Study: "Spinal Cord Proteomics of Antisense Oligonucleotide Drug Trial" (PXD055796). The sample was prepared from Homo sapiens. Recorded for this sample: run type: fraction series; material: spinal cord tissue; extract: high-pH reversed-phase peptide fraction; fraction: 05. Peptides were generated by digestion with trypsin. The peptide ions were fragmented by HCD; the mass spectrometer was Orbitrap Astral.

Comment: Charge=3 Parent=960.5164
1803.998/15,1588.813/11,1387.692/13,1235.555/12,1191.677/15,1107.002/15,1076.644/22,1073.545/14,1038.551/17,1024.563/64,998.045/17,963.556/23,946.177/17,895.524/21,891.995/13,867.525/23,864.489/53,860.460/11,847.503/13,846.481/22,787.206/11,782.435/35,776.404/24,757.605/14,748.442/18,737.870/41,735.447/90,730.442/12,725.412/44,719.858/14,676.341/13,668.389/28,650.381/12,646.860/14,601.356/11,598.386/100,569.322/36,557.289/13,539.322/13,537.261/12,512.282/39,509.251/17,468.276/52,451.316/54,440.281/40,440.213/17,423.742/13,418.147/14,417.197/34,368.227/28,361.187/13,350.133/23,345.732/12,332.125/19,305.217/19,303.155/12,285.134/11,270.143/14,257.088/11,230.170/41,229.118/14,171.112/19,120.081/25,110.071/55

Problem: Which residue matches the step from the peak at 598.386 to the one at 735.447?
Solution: The observed gap, 137.061, agrees with the residue mass of histidine (H), 137.059.

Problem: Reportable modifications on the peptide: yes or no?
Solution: Yes; a TMTpro tag on the N-terminus and a TMTpro tag on K20.

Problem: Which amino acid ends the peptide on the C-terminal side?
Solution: The residue is lysine (K).

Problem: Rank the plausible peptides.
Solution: [TMTpro]-YTVGGLETFDSLTDLVEHFK[TMTpro]
ID confidence: 99%
Close rivals: none close

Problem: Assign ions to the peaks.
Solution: {"110.071": "imm(H)", "120.081": "imm(F)", "171.112": "int(GL)", "229.118": "int(DL)", "285.134": "int(HF)", "332.125": "int(FDS-H2O)", "350.133": "int(FDS)", "368.227": "y3(2+)", "417.197": "int(DSLT)", "423.742": "y4-H2O(2+)", "440.281": "a1", "451.316": "y1", "468.276": "b1", "569.322": "b2", "598.386": "y2", "646.860": "y8(2+)", "650.381": "b3-H2O", "668.389": "b3", "725.412": "b4", "735.447": "y3", "782.435": "b5", "846.481": "y4-H2O", "864.489": "y4", "867.525": "a6", "895.524": "b6", "963.556": "y5", "1024.563": "b7", "1076.644": "y6", "1191.677": "y7", "1387.692": "b10"}